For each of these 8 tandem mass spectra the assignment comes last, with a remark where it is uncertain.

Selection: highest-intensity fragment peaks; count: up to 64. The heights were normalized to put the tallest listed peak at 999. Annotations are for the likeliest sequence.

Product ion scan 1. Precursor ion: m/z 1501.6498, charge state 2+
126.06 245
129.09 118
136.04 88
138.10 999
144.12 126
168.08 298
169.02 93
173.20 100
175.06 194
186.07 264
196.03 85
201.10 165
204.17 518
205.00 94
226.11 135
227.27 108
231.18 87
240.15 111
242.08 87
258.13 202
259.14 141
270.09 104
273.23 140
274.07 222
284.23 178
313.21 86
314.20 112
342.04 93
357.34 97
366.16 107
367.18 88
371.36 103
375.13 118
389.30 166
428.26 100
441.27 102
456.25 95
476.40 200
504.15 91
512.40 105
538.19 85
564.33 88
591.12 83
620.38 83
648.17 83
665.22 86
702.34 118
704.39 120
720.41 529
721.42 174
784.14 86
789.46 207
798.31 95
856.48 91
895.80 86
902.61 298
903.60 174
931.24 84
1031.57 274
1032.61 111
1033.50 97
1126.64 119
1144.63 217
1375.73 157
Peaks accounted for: none made
Proposed sequence: no confident match

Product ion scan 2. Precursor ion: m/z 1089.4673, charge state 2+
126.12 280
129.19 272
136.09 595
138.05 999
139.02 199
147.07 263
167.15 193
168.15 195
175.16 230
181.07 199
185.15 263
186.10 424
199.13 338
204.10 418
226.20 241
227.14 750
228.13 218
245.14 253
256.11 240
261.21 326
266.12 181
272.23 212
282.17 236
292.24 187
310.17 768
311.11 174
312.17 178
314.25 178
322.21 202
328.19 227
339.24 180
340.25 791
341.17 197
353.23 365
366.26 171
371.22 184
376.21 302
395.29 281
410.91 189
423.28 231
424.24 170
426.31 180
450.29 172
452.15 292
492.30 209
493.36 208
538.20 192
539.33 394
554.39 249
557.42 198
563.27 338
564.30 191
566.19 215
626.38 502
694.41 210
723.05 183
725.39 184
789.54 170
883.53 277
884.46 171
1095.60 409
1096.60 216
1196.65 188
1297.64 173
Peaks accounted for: 147.07 = y1 +K, 261.21 = y2 +N, 376.21 = y3 +D, 539.33 = y4 +Y, 626.38 = y5 +S, 725.39 = y6 +V, 883.53 = y8 +GT, 1095.60 = y10 +PD, 1196.65 = y11 +T, 1297.64 = y12 +T, 340.25 = b3 +AST(ph), 566.19 = b5 +PE, 129.19 = y1-H2O, 322.21 = b3-H2O, 339.24 = b4-H3PO4, 312.17 = a3, 538.20 = a5, 136.09 = Y immonium, 1096.60 = y10 isotope
Proposed sequence: AST(ph)PEIMATTPDGTVSYDNK
Confidence in the match: likely, 75%
Competing matches: AS(ph)TPEIMATTPDGTVSYDNK - unlikely, 25%
Protein: Protein furry homolog (Fry, E9Q8I9); Protein positions: 938-957; Species: Mus musculus

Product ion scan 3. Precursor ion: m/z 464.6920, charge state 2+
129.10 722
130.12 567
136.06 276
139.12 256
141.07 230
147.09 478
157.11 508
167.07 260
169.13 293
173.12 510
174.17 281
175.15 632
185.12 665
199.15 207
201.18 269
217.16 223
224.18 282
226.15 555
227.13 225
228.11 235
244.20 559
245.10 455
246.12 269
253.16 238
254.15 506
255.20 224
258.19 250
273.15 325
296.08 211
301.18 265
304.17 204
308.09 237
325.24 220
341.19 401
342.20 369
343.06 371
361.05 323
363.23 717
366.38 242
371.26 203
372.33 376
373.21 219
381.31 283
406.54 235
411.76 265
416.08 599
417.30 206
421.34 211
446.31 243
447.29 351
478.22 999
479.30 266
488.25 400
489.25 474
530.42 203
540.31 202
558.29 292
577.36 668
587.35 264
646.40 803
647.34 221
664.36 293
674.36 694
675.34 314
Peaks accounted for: 175.15 = y1 +R, 363.23 = y3 +ST, 478.22 = y4 +D, 577.36 = y5 +V, 664.36 = y6 +S, 381.31 = y7++ +P, 157.11 = y1-H2O, 258.19 = y2-H2O, 167.07 = b2-H3PO4, 254.15 = b3-H3PO4, 416.08 = precursor-H3PO4++, 479.30 = y4 isotope
Proposed sequence: S(ph)PSVDSTR
Confidence in the match: probable, 95%
Competing matches: SPS(ph)VDSTR - unlikely, 5%
Modified residues: phosphorylation on S1; Theoretical neutral mass: 927.3699 Da; Share of listed intensity explained: 26%; Bond coverage: 6 of 7; Protein: Splicing regulator ARVCF (Arvcf, P98203); Protein positions: 345-352; Species: Mus musculus

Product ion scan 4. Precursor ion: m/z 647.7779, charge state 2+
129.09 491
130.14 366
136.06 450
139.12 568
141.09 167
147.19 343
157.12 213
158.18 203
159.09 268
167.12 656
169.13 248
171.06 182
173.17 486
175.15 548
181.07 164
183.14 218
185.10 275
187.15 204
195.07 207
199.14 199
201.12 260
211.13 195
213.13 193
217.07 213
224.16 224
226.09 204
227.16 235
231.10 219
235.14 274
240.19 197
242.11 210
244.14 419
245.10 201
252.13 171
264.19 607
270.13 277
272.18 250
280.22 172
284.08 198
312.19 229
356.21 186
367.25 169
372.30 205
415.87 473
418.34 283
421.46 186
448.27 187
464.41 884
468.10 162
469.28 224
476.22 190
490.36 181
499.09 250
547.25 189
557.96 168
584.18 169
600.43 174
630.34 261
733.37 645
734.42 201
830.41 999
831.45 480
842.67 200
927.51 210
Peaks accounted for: 175.15 = y1 +R, 418.34 = y3 +QD, 547.25 = y4 +E, 733.37 = y5 +W, 830.41 = y6 +P, 415.87 = y6++, 927.51 = y7 +P, 464.41 = y7++, 201.12 = b2 +SL, 157.12 = y1-H2O, 272.18 = y2-H2O, 183.14 = b2-H2O, 270.13 = b3-H3PO4, 367.25 = b4-H3PO4, 173.17 = a2, 159.09 = W immonium, 734.42 = y5 isotope, 831.45 = y6 isotope
Proposed sequence: SLS(ph)PPWEQDR
Confidence in the match: probable, 95%
Competing matches: S(ph)LSPPWEQDR - unlikely, 5%
Modified residues: phosphorylation on S3; Theoretical neutral mass: 1293.5391 Da; Share of listed intensity explained: 38%; Bond coverage: 7 of 9; Protein: Melanoma inhibitory activity protein 2 (Mia2, Q91ZV0); Protein positions: 1188-1197; Species: Mus musculus

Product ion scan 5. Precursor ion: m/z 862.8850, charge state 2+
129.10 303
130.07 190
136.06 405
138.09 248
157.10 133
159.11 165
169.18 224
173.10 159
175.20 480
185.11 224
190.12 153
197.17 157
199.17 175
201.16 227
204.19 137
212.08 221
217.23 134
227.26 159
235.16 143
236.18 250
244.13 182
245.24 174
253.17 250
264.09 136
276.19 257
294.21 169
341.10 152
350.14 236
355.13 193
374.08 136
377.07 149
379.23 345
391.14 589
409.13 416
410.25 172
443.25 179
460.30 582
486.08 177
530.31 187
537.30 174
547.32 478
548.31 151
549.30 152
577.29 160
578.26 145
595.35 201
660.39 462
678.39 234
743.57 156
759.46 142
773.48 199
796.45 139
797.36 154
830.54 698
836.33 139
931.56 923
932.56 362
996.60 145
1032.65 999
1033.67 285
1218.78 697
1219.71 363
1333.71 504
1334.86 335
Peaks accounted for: 175.20 = y1 +R, 276.19 = y2 +T, 460.30 = y4 +PS, 547.32 = y5 +S, 660.39 = y6 +L, 773.48 = y7 +L, 830.54 = y8 +G, 931.56 = y9 +T, 1032.65 = y10 +T, 1218.78 = y11 +W, 1333.71 = y12 +D, 443.25 = y4-NH3, 530.31 = y5-NH3, 157.10 = b2-H3PO4, 294.21 = b3-H3PO4, 374.08 = b3-H2O, 409.13 = b4-H3PO4, 595.35 = b5-H3PO4, 797.36 = b7-H3PO4, 159.11 = W immonium, 548.31 = y5 isotope, 932.56 = y9 isotope, 1033.67 = y10 isotope, 1219.71 = y11 isotope, 1334.86 = y12 isotope
Proposed sequence: S(ph)SHDWTTGLLSPSTR
Confidence in the match: likely, 65%
Competing matches: SS(ph)HDWTTGLLSPSTR - unlikely, 35%
Protein: A-kinase anchor protein SPHKAP (Sphkap, Q6NSW3); Protein positions: 1200-1214; Species: Mus musculus

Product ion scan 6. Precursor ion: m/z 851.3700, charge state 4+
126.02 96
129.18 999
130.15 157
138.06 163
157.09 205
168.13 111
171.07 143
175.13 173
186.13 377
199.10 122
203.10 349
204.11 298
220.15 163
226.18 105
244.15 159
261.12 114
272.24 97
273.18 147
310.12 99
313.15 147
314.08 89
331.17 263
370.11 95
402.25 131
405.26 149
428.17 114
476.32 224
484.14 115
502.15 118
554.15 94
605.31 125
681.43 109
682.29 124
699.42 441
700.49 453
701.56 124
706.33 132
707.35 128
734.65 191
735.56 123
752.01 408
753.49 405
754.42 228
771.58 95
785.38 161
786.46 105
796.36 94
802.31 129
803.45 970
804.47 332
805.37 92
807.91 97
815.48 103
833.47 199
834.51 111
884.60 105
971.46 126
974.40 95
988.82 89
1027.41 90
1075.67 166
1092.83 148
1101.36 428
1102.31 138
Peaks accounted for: none made
Proposed sequence: none found

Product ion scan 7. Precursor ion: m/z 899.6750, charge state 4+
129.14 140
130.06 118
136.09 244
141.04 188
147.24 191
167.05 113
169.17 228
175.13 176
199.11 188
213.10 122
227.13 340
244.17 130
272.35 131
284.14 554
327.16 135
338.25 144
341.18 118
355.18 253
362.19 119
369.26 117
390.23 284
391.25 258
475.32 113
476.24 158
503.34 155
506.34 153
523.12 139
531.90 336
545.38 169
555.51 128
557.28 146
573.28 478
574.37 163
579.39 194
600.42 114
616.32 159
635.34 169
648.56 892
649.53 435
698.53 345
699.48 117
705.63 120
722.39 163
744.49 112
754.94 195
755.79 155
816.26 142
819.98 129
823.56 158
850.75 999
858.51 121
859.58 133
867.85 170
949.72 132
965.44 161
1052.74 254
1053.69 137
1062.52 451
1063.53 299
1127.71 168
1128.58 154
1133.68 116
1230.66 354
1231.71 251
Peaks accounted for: none made
Proposed sequence: unknown

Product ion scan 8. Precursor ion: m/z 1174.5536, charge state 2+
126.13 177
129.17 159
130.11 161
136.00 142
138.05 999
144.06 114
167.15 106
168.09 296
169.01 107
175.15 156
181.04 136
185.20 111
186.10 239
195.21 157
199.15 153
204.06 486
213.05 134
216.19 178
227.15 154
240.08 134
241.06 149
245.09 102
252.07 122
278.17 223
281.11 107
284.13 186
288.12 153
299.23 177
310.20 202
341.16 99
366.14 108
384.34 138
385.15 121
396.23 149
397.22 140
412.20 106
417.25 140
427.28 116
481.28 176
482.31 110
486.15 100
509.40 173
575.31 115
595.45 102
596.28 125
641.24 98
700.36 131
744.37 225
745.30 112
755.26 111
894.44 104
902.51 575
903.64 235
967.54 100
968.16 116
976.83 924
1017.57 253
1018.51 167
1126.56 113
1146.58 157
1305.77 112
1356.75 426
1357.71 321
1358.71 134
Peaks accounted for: 175.15 = y1 +R, 288.12 = y2 +L, 417.25 = y3 +E, 744.37 = y6 +PTE, 902.51 = y8 +AS, 1017.57 = y9 +D, 1146.58 = y10 +E, 1356.75 = y12 +PI, 976.83 = y18++, 216.19 = b2 +SK, 397.22 = b3 +T(ph), 199.15 = b2-NH3, 299.23 = b3-H3PO4, 396.23 = b4-H3PO4, 894.44 = b9-H3PO4, 745.30 = y6 isotope, 903.64 = y8 isotope, 1018.51 = y9 isotope, 1357.71 = y12 isotope
Proposed sequence: SKT(ph)PPSNLSPIEDASPTEELR
Confidence in the match: possible, 50%
Competing matches: S(ph)KTPPSNLSPIEDASPTEELR - unlikely, 25%; SKTPPSNLS(ph)PIEDASPTEELR - unlikely, 15%; SKTPPS(ph)NLSPIEDASPTEELR - unlikely, 10%
Protein: Protein bassoon (Bsn, O88737); Protein positions: 1100-1120; Species: Mus musculus

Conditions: The sample comes from Mus musculus. Acquisition instrument: Orbitrap Fusion Lumos. Expect fragment mass errors of up to 0.5 m/z.